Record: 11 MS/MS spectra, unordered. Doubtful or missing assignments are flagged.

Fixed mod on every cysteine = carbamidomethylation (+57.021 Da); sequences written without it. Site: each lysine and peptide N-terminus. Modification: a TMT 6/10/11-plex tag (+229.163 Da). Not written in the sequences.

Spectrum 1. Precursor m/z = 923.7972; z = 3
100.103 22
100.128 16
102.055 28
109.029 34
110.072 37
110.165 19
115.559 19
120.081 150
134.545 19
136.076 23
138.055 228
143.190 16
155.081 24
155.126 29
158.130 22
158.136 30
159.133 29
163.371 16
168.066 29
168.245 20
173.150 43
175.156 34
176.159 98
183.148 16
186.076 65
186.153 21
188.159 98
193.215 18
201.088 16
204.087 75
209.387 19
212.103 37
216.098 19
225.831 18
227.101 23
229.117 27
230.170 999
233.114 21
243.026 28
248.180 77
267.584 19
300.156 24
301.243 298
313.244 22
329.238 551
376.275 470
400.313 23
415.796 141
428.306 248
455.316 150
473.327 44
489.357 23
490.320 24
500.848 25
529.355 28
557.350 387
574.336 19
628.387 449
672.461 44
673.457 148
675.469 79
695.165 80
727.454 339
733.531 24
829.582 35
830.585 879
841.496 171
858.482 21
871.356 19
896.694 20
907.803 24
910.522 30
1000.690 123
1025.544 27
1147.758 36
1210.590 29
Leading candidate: not identified
Measured neutral mass: 2768.370 Da

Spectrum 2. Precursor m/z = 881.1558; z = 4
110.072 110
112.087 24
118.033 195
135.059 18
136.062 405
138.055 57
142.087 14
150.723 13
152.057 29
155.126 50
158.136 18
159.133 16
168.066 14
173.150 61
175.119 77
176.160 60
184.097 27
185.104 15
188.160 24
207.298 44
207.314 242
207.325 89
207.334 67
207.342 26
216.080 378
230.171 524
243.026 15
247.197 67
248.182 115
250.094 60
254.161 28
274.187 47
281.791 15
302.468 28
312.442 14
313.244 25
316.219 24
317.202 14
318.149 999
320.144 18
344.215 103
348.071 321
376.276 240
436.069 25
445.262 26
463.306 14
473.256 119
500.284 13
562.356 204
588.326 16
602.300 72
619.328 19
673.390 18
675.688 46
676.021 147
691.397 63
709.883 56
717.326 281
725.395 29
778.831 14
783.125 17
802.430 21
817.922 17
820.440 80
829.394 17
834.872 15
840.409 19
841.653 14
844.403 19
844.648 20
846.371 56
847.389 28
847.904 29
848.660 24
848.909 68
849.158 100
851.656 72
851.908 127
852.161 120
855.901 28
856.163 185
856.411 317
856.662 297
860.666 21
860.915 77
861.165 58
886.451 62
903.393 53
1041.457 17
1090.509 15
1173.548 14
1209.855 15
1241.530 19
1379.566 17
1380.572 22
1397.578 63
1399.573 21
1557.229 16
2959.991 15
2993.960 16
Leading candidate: no reliable match
Measured neutral mass: 3520.594 Da

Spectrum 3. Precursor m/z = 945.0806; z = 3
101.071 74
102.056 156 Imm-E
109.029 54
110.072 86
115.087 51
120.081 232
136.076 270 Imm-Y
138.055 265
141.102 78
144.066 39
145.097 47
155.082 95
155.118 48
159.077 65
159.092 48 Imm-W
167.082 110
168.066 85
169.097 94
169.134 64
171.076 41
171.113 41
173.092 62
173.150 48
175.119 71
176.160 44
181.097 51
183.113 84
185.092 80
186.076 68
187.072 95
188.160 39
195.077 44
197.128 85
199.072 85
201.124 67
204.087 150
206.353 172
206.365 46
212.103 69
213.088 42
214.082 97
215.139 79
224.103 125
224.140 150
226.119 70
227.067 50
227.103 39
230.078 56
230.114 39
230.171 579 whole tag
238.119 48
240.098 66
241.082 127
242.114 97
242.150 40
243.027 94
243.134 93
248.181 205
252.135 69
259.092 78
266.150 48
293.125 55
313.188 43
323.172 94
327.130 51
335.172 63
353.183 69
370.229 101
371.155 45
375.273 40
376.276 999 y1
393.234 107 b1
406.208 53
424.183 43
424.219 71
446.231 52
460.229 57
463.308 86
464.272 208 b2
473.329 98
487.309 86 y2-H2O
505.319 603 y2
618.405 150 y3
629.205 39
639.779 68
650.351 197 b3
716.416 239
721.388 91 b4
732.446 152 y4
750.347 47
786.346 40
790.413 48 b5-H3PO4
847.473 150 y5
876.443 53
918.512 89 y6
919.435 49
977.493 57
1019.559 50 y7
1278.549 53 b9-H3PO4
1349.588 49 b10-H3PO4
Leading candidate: YAWAS(ph)EEDDAS(ph)SLTADNLEK [tentative, 50%] or YAWAS(ph)EEDDASS(ph)LTADNLEK [tentative, 50%]
Measured neutral mass: 2832.220 Da

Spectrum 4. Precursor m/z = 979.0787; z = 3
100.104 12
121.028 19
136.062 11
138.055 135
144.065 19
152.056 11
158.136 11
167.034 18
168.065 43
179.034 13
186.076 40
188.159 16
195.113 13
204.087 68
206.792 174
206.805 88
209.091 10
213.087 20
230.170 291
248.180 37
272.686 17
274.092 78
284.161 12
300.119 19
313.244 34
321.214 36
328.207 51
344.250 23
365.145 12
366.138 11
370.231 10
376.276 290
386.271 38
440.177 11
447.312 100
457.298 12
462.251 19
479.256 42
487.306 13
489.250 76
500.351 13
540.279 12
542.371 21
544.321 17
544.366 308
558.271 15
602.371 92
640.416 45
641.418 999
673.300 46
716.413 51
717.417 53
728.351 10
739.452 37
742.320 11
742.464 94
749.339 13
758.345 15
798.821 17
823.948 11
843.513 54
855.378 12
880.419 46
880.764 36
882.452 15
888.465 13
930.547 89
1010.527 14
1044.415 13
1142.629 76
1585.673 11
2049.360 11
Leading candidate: no peptide assigned
Measured neutral mass: 2934.214 Da

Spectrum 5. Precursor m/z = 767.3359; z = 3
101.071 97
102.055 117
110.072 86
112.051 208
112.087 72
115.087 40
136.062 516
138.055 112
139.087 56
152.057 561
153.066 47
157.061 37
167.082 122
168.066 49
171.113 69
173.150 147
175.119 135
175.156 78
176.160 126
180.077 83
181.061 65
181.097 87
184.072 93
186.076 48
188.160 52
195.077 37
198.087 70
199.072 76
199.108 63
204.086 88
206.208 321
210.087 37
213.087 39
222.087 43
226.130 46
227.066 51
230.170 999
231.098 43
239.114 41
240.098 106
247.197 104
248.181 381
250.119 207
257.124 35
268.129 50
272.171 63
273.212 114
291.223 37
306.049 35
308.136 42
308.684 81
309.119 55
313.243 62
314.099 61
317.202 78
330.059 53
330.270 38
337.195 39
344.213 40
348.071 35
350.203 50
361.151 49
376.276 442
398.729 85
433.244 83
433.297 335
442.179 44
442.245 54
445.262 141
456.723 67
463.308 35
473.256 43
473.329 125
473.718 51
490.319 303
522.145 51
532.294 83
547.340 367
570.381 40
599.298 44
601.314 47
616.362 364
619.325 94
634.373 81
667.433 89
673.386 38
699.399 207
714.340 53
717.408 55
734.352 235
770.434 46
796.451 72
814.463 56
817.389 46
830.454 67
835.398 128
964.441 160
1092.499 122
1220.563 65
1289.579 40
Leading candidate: no confident match
Measured neutral mass: 2298.986 Da

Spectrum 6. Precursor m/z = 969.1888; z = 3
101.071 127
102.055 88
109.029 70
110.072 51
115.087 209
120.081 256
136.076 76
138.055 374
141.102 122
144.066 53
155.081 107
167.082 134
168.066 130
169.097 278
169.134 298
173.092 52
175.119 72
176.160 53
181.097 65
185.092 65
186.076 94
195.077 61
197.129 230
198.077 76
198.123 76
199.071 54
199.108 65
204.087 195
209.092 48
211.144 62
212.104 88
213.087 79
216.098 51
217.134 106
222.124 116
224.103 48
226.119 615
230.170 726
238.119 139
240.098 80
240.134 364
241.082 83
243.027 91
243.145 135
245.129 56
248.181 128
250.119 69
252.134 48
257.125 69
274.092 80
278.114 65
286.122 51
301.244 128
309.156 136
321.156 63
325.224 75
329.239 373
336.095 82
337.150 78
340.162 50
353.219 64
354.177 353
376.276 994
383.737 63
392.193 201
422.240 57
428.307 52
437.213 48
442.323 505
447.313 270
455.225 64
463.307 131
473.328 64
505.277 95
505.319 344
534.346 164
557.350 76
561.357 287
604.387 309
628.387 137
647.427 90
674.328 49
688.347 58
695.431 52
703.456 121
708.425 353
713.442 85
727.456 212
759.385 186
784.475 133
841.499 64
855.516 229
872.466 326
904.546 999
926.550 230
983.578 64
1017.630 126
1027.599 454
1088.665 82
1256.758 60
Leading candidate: no peptide assigned
Measured neutral mass: 2904.545 Da

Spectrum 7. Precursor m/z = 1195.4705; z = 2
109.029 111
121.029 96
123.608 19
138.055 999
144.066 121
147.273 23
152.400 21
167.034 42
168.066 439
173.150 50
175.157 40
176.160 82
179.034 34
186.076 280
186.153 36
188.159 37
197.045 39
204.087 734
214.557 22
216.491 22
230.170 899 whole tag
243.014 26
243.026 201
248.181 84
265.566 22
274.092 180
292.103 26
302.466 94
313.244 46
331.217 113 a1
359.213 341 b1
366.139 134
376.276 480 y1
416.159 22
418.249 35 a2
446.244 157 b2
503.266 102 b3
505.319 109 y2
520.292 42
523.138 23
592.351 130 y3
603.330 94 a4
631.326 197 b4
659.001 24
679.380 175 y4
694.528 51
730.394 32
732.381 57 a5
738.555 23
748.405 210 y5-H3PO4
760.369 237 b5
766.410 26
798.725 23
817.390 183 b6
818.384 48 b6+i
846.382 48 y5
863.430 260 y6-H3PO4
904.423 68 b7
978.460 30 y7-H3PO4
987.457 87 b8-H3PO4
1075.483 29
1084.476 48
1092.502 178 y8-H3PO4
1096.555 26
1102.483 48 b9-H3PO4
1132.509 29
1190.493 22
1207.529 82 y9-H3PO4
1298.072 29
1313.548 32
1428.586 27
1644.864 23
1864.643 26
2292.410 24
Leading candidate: ESGQEGST(ph)DNDDS(ph)SSEK [fairly confident, 85%] or ESGQEGS(ph)TDNDDS(ph)SSEK [doubtful, 10%]
Formula: C81[13C]8H144N22[15N]2O48P2
Mass error: +0.6 ppm
Share of listed intensity explained: 48%
Protein match: Zinc finger protein 217 (ZNF217, O75362)
Position in protein: 315-331
Protein's organism: Homo sapiens
Measured neutral mass: 2388.926 Da

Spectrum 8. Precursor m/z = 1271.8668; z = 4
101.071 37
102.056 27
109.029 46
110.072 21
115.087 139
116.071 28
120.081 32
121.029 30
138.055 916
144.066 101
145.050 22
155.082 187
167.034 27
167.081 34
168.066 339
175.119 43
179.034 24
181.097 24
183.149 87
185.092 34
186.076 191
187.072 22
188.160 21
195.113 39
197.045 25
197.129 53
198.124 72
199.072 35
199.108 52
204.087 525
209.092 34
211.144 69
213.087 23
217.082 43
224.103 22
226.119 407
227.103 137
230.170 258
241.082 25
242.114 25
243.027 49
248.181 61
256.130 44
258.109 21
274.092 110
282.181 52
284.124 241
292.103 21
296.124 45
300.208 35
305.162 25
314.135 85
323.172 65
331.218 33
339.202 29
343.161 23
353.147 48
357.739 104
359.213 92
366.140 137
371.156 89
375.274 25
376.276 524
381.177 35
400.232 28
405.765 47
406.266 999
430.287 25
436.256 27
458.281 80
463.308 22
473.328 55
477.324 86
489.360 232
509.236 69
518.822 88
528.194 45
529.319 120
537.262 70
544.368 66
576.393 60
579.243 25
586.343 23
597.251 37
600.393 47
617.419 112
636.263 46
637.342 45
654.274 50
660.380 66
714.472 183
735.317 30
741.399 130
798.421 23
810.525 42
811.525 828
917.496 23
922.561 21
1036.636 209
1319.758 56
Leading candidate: no confident match
Measured neutral mass: 5083.438 Da

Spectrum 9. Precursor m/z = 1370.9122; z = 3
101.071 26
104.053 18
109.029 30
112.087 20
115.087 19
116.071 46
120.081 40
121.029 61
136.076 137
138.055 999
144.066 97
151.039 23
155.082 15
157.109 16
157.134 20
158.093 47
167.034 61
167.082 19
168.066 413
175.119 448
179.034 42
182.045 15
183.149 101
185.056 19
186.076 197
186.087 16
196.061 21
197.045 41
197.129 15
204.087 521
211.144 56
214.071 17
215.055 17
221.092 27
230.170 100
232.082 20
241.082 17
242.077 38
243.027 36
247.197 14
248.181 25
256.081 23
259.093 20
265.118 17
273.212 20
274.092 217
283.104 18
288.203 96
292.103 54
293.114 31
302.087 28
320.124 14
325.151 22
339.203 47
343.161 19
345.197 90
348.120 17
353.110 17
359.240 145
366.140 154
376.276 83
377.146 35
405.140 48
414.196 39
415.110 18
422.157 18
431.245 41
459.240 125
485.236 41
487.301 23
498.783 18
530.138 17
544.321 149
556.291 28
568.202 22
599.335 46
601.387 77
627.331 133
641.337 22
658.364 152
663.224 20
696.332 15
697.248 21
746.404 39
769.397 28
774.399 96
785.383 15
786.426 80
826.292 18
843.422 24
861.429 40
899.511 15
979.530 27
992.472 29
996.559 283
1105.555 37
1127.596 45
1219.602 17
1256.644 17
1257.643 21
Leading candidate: not identified
Measured neutral mass: 4109.715 Da

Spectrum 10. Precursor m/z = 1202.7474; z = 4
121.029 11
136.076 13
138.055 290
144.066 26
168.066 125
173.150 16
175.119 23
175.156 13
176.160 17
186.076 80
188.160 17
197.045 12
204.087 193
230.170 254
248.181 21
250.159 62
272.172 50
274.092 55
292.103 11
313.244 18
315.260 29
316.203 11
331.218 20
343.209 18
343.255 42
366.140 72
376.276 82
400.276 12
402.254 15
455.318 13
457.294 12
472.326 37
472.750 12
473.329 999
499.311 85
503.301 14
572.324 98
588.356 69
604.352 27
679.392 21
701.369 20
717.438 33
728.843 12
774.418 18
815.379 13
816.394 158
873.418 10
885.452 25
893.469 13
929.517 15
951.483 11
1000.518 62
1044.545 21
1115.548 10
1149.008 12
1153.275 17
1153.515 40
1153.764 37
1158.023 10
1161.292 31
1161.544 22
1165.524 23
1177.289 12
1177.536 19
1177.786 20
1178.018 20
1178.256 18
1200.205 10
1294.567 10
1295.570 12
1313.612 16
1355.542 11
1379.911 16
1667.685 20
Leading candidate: no peptide assigned
Measured neutral mass: 4806.960 Da

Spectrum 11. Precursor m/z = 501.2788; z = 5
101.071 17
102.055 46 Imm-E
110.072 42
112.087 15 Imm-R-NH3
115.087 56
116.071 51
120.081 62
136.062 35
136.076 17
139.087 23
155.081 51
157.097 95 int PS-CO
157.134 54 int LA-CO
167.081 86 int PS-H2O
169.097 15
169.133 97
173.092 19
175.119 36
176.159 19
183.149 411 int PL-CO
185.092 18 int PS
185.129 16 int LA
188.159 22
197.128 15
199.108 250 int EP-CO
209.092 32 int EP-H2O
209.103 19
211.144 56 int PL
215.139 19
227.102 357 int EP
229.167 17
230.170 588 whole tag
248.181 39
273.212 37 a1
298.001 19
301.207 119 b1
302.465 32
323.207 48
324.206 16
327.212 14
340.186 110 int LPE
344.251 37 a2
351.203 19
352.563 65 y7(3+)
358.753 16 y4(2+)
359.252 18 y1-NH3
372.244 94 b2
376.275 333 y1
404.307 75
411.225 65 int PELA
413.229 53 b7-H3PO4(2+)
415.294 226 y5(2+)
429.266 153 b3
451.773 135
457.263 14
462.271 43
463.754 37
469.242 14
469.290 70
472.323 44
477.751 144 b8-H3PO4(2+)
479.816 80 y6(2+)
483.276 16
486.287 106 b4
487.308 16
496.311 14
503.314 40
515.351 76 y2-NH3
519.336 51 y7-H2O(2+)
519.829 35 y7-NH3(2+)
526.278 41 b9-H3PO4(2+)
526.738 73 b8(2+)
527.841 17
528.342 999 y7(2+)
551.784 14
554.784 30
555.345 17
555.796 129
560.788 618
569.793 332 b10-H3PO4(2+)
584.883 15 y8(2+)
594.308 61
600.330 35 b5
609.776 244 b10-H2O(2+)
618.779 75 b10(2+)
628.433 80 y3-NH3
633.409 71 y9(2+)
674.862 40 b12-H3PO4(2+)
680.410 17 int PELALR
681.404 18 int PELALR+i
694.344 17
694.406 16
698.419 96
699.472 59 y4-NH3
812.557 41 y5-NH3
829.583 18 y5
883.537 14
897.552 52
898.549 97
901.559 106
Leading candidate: AAGGNS(ph)REPSPLPELALRK with an M+1 precursor [confident, 98%]
Formula: C100[13C]8H184N29[15N]2O34P
Share of listed intensity explained: 70%
Protein match: T-box transcription factor TBX2 (TBX2, Q13207)
Position in protein: 648-666
Protein's organism: Homo sapiens
Measured neutral mass: 2501.358 Da (M+1 peak)

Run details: In terms of species, the sample is from Homo sapiens. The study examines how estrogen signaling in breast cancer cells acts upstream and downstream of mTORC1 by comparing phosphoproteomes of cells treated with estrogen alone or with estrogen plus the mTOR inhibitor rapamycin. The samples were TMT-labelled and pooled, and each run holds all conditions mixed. Instrument: Q Exactive.